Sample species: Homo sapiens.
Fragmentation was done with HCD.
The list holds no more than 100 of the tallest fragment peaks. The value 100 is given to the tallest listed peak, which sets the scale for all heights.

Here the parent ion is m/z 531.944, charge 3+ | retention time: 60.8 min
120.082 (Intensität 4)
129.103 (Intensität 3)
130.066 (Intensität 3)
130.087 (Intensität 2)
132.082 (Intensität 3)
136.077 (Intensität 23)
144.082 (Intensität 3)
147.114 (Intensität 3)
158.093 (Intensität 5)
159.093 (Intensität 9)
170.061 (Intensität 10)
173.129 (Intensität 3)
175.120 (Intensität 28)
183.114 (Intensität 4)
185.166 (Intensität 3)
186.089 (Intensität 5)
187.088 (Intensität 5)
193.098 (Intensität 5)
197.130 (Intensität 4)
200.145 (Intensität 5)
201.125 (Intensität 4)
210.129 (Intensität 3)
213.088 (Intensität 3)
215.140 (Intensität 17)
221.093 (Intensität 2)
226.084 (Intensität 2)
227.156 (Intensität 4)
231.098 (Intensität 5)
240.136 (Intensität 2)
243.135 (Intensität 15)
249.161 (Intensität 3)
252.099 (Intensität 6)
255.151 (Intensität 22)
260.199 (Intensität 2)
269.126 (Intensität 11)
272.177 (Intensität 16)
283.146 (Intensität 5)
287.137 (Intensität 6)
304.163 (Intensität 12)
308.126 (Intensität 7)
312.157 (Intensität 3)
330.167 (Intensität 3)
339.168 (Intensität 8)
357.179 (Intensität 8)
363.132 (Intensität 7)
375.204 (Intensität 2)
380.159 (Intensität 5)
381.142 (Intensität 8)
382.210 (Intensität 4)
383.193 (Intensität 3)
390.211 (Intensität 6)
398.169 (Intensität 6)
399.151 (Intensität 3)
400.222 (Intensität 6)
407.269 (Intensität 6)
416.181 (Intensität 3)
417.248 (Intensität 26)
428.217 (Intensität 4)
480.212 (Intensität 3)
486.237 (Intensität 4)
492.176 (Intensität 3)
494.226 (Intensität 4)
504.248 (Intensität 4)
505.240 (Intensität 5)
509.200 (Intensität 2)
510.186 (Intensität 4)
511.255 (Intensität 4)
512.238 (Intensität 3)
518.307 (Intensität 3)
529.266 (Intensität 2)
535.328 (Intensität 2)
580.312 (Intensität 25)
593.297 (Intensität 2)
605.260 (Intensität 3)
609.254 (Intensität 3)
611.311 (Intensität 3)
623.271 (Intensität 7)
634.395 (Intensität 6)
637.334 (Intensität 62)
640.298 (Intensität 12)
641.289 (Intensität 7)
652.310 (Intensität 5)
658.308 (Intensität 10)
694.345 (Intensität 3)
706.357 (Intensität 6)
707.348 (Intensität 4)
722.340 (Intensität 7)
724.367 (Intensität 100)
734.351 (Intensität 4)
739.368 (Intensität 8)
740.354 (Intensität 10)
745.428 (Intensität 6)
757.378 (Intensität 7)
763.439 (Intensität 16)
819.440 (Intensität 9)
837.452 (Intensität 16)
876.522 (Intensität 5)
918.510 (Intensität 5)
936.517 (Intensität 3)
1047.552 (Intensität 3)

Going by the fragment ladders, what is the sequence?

The precursor has m/z 531.944 and charge 3+, which gives a neutral mass of 1592.810 Da.

From the C-terminus, the y series, with water plus one proton (19.018) as its origin:
y1 175.120: +156.102 = R
y2 304.163: +129.043 = E
y3 417.248: +113.085 = L/I
y4 580.312: +163.064 = Y
y5 637.334: +57.022 = G
y6 724.367: +87.033 = S
y7 837.452: +113.085 = L/I
y8 936.517: +99.065 = V
From the last y ion up to MH+: 657.30 = a gap, left open

b ladder, starting at 1.007 for a proton, read from the N-terminus:
b2 243.135: +242.128 = tentatively E + L/I, or K + N, order unknown
b3 357.179: +114.044 = N
b4 428.217: +71.038 = A
b5 529.266: +101.049 = T
b6 658.308: +129.042 = E
b7 757.378: +99.070 = V

Reading, N- to C-terminus: <242.128>NATEVLSGYLER (unresolved stretches are given as masses). Each L may be isoleucine.

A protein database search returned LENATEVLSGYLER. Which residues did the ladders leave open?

242.128: LE, 242.127 by calculation
The whole peptide comes to 1592.805 Da, against 1592.810 measured.

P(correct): 0.99
Peaks accounted for: 136.077 = imm Y; 158.093 = y1-NH3; 173.129 = internal-LS-CO; 175.120 = y1; 183.114 = internal-LS-H2O; 186.089 = internal-NA; 193.098 = internal-GY-CO; 201.125 = internal-LS; 213.088 = internal-TE-H2O; 215.140 = a2; 221.093 = internal-GY; 231.098 = internal-TE; 243.135 = b2; 287.137 = y2-NH3; 304.163 = y2; 308.126 = internal-SGY; 312.157 = internal-TEV-H2O; 330.167 = internal-TEV; 339.168 = b3-H2O; 357.179 = b3; 400.222 = y3-NH3; 416.181 = internal-ENAT; 417.248 = y3; 428.217 = b4; 511.255 = b5-H2O; 512.238 = b5-NH3; 529.266 = b5; 580.312 = y4; 637.334 = y5; 640.298 = b6-H2O; 658.308 = b6; 706.357 = y6-H2O; 724.367 = y6; 739.368 = b7-H2O; 740.354 = b7-NH3; 757.378 = b7; 819.440 = y7-H2O; 837.452 = y7; 918.510 = y8-H2O; 936.517 = y8; 1047.552 = y9-H2O